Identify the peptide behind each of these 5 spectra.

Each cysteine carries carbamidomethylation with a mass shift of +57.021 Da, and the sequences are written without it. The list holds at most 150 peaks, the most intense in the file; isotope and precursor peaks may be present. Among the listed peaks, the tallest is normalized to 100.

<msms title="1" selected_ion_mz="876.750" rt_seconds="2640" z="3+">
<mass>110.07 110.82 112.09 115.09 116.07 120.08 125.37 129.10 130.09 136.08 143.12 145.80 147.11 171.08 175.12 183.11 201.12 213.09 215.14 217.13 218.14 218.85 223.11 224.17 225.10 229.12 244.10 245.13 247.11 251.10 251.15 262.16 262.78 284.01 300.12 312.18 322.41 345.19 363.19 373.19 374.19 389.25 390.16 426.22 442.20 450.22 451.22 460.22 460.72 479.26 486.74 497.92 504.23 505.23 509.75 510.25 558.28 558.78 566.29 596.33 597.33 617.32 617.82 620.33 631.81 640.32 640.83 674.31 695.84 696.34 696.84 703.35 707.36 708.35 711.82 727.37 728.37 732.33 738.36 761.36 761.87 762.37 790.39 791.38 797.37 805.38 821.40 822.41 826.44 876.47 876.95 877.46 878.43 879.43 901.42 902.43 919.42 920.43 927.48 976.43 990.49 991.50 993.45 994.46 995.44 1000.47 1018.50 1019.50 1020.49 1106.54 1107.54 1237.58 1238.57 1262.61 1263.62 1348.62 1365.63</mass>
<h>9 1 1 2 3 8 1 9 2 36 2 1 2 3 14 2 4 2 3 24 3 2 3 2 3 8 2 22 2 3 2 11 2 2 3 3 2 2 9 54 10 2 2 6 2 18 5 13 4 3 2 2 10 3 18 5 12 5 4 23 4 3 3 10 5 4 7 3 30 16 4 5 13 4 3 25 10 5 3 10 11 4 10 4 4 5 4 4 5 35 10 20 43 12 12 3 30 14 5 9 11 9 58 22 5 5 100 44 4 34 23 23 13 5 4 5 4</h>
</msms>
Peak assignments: 147.11 y1, 363.19 y3, 450.22 y4, 620.33 y6, 707.36 y7, 821.40 y8, 878.43 y9, 993.45 y10, 1106.54 y11, 1237.58 y12, 1365.63 y13, 805.38 y15^2, 229.12 b2, 479.26 b4, 566.29 b5, 703.35 b6, 790.39 b7, 919.42 b8, 460.22 b8^2, 1018.50 b9, 509.75 b9^2, 558.28 b10^2, 1262.61 b11, 631.81 b11^2, 695.84 b12^2, 761.36 b13^2, 129.10 y1-18, 130.09 y1-17, 976.43 y10-17, 1348.62 y13-17, 674.31 y13-18^2, 901.42 b8-18, 451.22 b8-18^2, 1000.47 b9-18, 995.44 b18-18^2, 201.12 a2, 217.13 PF-28 internal, 225.10 HS internal, 245.13 PF internal, 251.15 LH internal, 373.19 PFQ internal, 504.23 PFQM internal, 110.07 Imm-H, 120.08 Imm-F, 218.14 PF-28 internal isotope, 374.19 PFQ internal isotope, 460.72 b8^2 isotope, 505.23 PFQM internal isotope, 510.25 b9^2 isotope, 558.78 b10^2 isotope, 696.34 b12^2 isotope, 696.84 b12^2 2nd isotope, 761.87 b13^2 isotope, 762.37 b13^2 2nd isotope, 822.41 y8 isotope, 879.43 y9 isotope, 920.43 b8 isotope, 994.46 y10 isotope, 1019.50 b9 isotope, 1107.54 y11 isotope, 1263.62 b11 isotope
Proposed sequence: VELHSHSEVPFQMLDGNSGLSSEK as its M+1 isotope (prob. 0.90)
Molecular formula: C112H175N31O40S | Bonds covered: 19 of 23 | Protein match: Inositol hexakisphosphate kinase 1 (IP6K1, Q92551) | Order not fixed by the main ion series: V1-E2, L3-H4, G19-L20, S22-E23

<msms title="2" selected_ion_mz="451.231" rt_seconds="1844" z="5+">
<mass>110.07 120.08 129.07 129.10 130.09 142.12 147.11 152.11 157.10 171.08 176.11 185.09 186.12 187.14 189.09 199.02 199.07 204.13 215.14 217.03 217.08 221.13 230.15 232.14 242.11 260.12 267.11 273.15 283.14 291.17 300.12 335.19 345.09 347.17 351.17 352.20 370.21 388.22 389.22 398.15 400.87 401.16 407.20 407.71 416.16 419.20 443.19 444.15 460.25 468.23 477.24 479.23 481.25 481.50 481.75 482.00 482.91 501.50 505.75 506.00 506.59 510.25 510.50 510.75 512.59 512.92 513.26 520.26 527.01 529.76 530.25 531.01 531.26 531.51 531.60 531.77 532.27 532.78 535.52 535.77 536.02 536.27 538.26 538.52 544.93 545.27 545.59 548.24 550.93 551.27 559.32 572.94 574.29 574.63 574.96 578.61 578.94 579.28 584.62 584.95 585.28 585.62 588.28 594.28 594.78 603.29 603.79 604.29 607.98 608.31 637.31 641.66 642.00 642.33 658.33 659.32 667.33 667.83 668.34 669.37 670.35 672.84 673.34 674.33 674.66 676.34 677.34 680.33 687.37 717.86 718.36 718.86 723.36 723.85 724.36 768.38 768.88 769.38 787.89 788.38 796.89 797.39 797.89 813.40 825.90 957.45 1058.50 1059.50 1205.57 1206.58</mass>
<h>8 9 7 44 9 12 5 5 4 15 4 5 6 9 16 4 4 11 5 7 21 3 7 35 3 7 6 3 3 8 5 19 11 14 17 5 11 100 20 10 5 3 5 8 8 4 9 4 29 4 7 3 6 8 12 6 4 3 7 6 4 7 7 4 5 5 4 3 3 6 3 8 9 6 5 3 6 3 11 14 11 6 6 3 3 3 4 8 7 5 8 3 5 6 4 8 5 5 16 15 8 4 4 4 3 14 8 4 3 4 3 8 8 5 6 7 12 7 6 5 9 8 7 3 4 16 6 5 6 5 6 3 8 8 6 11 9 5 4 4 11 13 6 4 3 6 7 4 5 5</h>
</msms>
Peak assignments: 147.11 y1, 204.13 y2, 291.17 y3, 388.22 y4, 468.23 y8^2, 400.87 y10^3, 672.84 y12^2, 723.36 y13^2, 796.89 y14^2, 574.29 y15^3, 607.98 y16^3, 641.66 y17^3, 215.14 b2, 482.91 b13^3, 129.10 y1-18, 130.09 y1-17, 186.12 y2-18, 273.15 y3-18, 370.21 y4-18, 787.89 y14-18^2, 788.38 y14-17^2, 187.14 a2, 242.11 PSG internal, 300.12 DPS internal, 419.20 RFD internal, 548.24 ERFD internal, 110.07 Imm-H, 120.08 Imm-F, 389.22 y4 isotope, 574.63 y15^3 isotope, 574.96 y15^3 2nd isotope, 608.31 y16^3 isotope, 642.00 y17^3 isotope, 642.33 y17^3 2nd isotope, 673.34 y12^2 isotope, 723.85 y13^2 isotope, 724.36 y13^2 2nd isotope, 797.39 y14^2 isotope, 797.89 y14^2 2nd isotope
Proposed sequence: LTDTTKFTGSHKERFDPSGK (prob. 0.99)
Molecular formula: C98H154N28O33 | Bonds covered: 14 of 19 | Protein match: Tubulin polymerization-promoting protein (TPPP, O94811) | Order not fixed by the main ion series: L1-T2, G9-S10, H11-K12, R14-D16

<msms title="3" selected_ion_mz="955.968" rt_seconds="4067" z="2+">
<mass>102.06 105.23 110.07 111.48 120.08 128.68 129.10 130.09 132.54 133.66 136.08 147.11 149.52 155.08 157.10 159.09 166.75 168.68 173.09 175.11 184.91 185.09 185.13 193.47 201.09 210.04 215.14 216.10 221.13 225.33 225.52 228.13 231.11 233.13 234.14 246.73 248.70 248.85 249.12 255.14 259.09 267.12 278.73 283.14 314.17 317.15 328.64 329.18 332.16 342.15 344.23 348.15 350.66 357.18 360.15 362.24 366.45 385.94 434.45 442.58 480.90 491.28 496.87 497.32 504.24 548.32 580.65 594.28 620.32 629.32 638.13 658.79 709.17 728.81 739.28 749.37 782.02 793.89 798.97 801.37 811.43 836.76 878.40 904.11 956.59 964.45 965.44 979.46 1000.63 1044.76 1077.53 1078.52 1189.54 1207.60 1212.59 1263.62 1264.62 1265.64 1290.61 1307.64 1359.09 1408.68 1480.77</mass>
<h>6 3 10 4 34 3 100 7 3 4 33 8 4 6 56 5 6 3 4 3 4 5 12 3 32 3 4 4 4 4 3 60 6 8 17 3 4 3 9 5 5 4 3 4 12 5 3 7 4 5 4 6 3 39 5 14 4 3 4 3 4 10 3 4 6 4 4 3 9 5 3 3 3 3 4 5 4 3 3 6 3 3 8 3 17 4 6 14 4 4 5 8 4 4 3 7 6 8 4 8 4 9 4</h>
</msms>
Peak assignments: 147.11 y1, 234.14 y2, 362.24 y3, 491.28 y4, 620.32 y5, 749.37 y6, 878.40 y7, 979.46 y8, 1307.64 y11, 1408.68 y12, 129.10 y1-18, 130.09 y1-17, 344.23 y3-18, 1290.61 y11-17, 801.37 b7-18, 102.06 Imm-E, 120.08 Imm-F
Proposed sequence: [+42.0106]-IAEFTTNLTEEEEKSK (prob. 0.99)
Molecular formula: C82H131N19O33 | Bonds covered: 10 of 15 | Protein match: Myosin-9 (MYH9, P35579) | Order not fixed by the main ion series: I1-F4, T6-L8

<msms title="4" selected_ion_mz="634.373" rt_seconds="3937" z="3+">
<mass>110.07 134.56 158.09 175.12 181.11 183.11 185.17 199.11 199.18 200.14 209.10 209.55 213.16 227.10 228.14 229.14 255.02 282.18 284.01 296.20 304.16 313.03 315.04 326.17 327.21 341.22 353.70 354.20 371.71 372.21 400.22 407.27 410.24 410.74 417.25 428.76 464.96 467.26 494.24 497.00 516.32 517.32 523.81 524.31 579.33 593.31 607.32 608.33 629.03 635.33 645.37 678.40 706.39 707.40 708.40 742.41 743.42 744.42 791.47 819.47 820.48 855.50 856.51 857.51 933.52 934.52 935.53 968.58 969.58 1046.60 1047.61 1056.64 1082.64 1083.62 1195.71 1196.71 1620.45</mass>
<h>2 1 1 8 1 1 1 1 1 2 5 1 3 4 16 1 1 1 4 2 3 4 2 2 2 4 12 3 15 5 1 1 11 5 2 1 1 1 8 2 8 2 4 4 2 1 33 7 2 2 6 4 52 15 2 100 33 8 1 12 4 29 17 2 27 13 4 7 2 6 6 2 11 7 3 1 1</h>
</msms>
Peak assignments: 175.12 y1, 304.16 y2, 417.25 y3, 516.32 y4, 645.37 y5, 742.41 y6, 371.71 y6^2, 855.50 y7, 968.58 y8, 1082.64 y9, 1195.71 y10, 209.10 b2, 494.24 b5, 607.32 b6, 706.39 b7, 353.70 b7^2, 819.47 b8, 410.24 b8^2, 933.52 b9, 467.26 b9^2, 1046.60 b10, 523.81 b10^2, 158.09 y1-17, 400.22 y3-17, 181.11 a2, 579.33 a6, 678.40 a7, 185.17 LV-28 internal, 199.11 PE-28 internal, 200.14 LN-28 internal, 213.16 LV internal, 227.10 PE internal, 228.14 LN internal, 326.17 PEV internal, 327.21 VLN internal, 341.22 LNI internal, 110.07 Imm-H, 229.14 LN internal isotope, 354.20 b7^2 isotope, 372.21 y6^2 isotope, 410.74 b8^2 isotope, 517.32 y4 isotope, 524.31 b10^2 isotope, 608.33 b6 isotope, 707.40 b7 isotope, 708.40 b7 2nd isotope, 743.42 y6 isotope, 744.42 y6 2nd isotope, 820.48 b8 isotope, 856.51 y7 isotope, 857.51 y7 2nd isotope, 934.52 b9 isotope, 935.53 b9 2nd isotope, 969.58 y8 isotope, 1047.61 b10 isotope, 1196.71 y10 isotope
Proposed sequence: HAVDALVLNILPEVLER (prob. 0.99)
Molecular formula: C86H145N23O25 | Bonds covered: 13 of 16 | Protein match: Interleukin-1 receptor-like 2 (IL1RL2, Q9HB29) | Order not fixed by the main ion series: H1-A2, V3-A5

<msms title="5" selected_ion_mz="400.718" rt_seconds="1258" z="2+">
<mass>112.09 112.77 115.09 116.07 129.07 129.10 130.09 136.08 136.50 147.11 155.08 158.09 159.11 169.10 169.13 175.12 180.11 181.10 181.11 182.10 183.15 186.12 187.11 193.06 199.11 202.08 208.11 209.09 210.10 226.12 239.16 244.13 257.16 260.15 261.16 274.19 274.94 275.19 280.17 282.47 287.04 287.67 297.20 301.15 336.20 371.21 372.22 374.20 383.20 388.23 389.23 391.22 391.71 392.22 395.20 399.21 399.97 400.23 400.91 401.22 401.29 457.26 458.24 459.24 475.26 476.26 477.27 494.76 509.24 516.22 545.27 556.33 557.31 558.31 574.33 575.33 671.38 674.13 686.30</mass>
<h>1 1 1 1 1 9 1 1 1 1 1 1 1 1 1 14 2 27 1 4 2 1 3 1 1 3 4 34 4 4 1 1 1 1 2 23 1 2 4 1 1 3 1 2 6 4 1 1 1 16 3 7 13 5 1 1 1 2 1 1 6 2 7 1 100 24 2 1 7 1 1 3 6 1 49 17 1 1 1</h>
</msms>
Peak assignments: 175.12 y1, 274.19 y2, 388.23 y3, 475.26 y4, 574.33 y5, 287.67 y5^2, 671.38 y6, 336.20 y6^2, 158.09 y1-17, 257.16 y2-17, 371.21 y3-17, 457.26 y4-18, 458.24 y4-17, 557.31 y5-17, 209.09 b2-18, 395.20 b4-18, 509.24 b5-18, 199.11 a2, 391.71 precursor-18^2, 159.11 VS-28 internal, 169.10 VS-18 internal, 187.11 VS internal, 202.08 SN internal, 301.15 VSN internal, 112.09 Imm-R-17, 210.10 b2-18 isotope, 275.19 y2 isotope, 389.23 y3 isotope, 392.22 precursor-18^2 isotope, 459.24 y4-17 isotope, 476.26 y4 isotope, 477.27 y4 2nd isotope, 558.31 y5-17 isotope, 575.33 y5 isotope
Proposed sequence: Q[+0.9840]PVSNVR (prob. 0.98)
Molecular formula: C33H57N11O12 | Bonds covered: 6 of 6 | Protein match: Small muscular protein (SMPX, Q9UHP9) | Order not fixed by the main ion series: none

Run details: The origin of the sample is Homo sapiens. The proteins were cleaved with trypsin. Which fragmentation method? HCD.